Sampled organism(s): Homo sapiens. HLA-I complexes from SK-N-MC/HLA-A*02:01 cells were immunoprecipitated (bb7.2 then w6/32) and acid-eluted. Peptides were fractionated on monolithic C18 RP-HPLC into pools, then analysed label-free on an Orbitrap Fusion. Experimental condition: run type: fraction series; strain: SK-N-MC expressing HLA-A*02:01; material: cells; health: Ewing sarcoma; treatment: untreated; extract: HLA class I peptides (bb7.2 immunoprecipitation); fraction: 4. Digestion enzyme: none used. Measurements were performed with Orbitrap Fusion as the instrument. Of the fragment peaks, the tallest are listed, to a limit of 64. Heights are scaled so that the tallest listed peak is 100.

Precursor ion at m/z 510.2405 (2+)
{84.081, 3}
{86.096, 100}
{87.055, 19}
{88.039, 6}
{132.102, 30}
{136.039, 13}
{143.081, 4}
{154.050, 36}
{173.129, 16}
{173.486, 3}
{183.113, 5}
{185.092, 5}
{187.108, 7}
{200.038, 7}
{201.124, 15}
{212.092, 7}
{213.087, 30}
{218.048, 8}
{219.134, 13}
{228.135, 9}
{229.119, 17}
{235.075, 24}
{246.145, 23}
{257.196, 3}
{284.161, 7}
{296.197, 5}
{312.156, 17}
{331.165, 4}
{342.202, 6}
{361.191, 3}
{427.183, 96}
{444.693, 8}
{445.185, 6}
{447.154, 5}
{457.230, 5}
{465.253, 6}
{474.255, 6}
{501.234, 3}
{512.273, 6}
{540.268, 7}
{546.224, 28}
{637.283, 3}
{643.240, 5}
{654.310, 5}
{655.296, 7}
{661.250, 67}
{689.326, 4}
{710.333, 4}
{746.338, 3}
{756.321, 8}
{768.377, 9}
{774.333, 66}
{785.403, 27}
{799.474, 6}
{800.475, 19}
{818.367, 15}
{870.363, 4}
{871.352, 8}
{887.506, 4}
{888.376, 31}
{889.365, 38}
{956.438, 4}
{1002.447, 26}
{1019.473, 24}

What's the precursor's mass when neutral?
The calculation (m/z − 1.00728) × 2 returns 1018.466 Da.

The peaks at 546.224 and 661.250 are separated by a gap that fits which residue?
The interval measures 115.026 and matches aspartate (D), residue mass 115.027.

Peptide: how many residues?
9 residues in total.

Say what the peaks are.
imm L/I at 86.10, imm N at 87.06, imm D at 88.04, y1 at 132.10, internal-PD-CO at 185.09, internal-PD at 213.09, y2-H2O at 228.14, y2-NH3 at 229.12, b2 at 235.08, y2 at 246.15, internal-PDV at 312.16, y3-NH3 at 342.20, internal-PDVD at 427.18, b4 at 447.15, y4-NH3 at 457.23, y4 at 474.26, parent-H2O^2+ at 501.23, internal-PDVDL at 540.27, b5 at 546.22, b6-H2O at 643.24, internal-PDVDLN at 654.31, b6 at 661.25, b7-CH4SO at 710.33, a7 at 746.34, b7-H2O at 756.32, y7-NH3 at 768.38, b7 at 774.33, y7 at 785.40, b8-H2O at 870.36, b8-NH3 at 871.35, b8 at 888.38, parent at 1019.47

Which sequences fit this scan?
1. SM(ox)PDVDLNL (prob. 99%)

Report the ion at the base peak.
The annotation at m/z 86.096 is imm L/I, which stands for the immonium ion of leucine or isoleucine.

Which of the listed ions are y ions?
y1, y2, y4 and y7.